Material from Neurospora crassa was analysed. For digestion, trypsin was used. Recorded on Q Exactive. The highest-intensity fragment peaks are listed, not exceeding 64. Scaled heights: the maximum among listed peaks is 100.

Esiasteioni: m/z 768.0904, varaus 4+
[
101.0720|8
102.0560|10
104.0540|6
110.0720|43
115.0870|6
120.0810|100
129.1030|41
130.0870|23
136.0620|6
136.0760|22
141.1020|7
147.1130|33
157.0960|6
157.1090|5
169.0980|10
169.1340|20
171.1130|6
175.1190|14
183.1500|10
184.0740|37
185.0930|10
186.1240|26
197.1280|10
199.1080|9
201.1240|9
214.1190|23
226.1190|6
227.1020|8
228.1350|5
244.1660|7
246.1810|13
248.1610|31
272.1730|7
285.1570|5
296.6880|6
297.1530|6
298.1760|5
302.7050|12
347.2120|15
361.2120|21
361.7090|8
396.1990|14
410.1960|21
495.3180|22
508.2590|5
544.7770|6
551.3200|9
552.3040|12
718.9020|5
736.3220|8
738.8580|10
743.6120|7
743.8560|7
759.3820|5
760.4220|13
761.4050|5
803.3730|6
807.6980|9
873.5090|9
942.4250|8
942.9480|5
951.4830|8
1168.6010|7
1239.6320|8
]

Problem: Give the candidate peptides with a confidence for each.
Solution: RRLS[+79.9663]PEPVADEEDEYDHGEVDASFVK
ID confidence: near certain, 99%
Other candidates: none close

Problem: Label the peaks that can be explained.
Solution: 120.0810: imm F | 110.0720: imm H | 129.1030: y(1)-H2O | 147.1130: y(1) | 248.1610: b(4)-H3PO4++ | 130.0870: y(1)-NH3 | 136.0760: imm Y | 495.3180: b(4)-H3PO4 | 410.1960: b(6)++ | 361.2120: b(6)-H3PO4++ | 246.1810: y(2) | 552.3040: b(10)-H3PO4++ | 738.8580: b(13)-H3PO4++ | 197.1280: y(3)++ | 102.0560: imm E | 199.1080: int PE-CO | 551.3200: y(5) | 227.1020: int PE | 942.4250: b(16)-H3PO4++ | 951.4830: y(9) | 743.8560: parent-H3PO4++++ 13C | 743.6120: parent-H3PO4++++ | 544.7770: y(10)++ | 803.3730: b(14)-H3PO4++ | 171.1130: int VA | 296.6880: b(5)-H3PO4++ | 297.1530: b(4)++ | 508.2590: b(8)++ | 157.1090: b(2)++